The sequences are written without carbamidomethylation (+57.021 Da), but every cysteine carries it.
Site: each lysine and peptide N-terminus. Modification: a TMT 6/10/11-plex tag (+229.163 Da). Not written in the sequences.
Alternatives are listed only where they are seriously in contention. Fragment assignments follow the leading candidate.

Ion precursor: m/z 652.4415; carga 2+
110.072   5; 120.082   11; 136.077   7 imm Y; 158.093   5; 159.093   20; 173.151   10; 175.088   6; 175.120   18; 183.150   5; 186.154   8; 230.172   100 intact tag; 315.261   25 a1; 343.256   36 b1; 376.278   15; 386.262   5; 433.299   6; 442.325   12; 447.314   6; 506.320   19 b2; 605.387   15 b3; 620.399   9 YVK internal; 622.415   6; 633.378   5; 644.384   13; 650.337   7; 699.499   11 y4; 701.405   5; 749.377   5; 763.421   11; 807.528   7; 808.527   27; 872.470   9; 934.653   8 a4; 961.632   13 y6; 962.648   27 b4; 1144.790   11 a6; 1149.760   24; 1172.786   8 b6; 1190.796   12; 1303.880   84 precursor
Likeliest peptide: IYVKPLL (high)
Mods: only the fixed ones; Monoisotopic mass: 1302.8681 Da; Mass error: +0.3 ppm; Bonds covered: 5 of 6; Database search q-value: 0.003; Source protein: Phosphoribosylformylglycinamidine cyclo-ligase (purM, Q0K769); Species: Cupriavidus necator; Observed mass: 1302.868 Da; Termini: one end was not made by the enzyme; Stretches of unproven order: P5-L6

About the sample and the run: Organism(s): Cupriavidus necator H16. Sample details: strain: H16; material: cells. The digest was prepared with trypsin. Data acquired on Q Exactive. Where isotope peaks gave a fragment's charge, it was converted to its singly charged m/z.